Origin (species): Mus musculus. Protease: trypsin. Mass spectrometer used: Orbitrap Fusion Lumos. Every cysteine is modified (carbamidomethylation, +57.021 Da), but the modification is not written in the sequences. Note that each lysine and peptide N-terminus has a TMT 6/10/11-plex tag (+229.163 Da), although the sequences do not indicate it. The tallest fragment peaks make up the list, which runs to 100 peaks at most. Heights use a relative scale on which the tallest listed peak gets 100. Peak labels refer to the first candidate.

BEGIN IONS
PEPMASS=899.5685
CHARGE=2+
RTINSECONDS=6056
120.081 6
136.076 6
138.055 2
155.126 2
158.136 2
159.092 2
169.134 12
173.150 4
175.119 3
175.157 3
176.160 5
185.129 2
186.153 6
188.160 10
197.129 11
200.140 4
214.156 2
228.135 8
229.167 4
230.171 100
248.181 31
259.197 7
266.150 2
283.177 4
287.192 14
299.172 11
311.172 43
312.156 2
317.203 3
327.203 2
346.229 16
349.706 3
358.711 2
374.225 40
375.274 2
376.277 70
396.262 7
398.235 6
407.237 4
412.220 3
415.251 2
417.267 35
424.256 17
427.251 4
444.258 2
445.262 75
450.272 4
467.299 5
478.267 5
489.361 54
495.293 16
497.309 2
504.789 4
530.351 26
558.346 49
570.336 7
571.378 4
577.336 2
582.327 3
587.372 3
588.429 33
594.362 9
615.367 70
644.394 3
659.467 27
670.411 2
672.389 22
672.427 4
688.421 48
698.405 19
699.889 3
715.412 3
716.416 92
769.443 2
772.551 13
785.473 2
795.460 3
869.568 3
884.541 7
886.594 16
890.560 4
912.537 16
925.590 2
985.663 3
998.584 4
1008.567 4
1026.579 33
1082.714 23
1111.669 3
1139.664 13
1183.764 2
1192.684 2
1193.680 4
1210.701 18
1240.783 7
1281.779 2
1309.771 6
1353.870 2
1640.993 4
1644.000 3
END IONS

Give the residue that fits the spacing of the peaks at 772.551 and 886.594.
Here the gap is 114.043, a match for asparagine (N) with its residue mass of 114.043.

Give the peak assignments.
{"internal-PV-CO": 169.134, "internal-AL": 185.129, "internal-PV": 197.129, "internal-NL-CO": 200.140, "internal-NL": 228.135, "whole tag": 230.171, "a1": 259.197, "b1": 287.192, "internal-NLA": 299.172, "internal-PVN": 311.172, "internal-VNL": 327.203, "a2": 346.229, "b2": 374.225, "y1": 376.277, "internal-TPVN": 412.220, "a3": 417.267, "internal-PVNL": 424.256, "b3-H2O": 427.251, "b3": 445.262, "y2": 489.361, "internal-PVNLA": 495.293, "a4": 530.351, "b4": 558.346, "a5": 587.372, "y3": 588.429, "internal-PVNLAV": 594.362, "b5": 615.367, "y4": 659.467, "a6": 688.421, "b6-H2O": 698.405, "b6": 716.416, "y5": 772.551, "b7-H2O": 795.460, "y6-NH3": 869.568, "a8": 884.541, "y6": 886.594, "precursor-H2O++": 890.560, "b8": 912.537, "y7": 985.663, "a9": 998.584, "b9-H2O": 1008.567, "b9": 1026.579, "y8": 1082.714, "a10": 1111.669, "b10": 1139.664, "y9": 1183.764, "b11-H2O": 1192.684, "b11-NH3": 1193.680, "b11": 1210.701, "y10": 1240.783, "a12": 1281.779, "b12": 1309.771, "y11": 1353.870}

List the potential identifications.
GSALGTPVNLAVLK
Reliability: almost certain
Alternatives: none in contention

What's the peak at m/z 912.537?
The ion b8 gives the peak at m/z 912.537; it corresponds to the first 8 residues (GSALGTPV), charge 1+.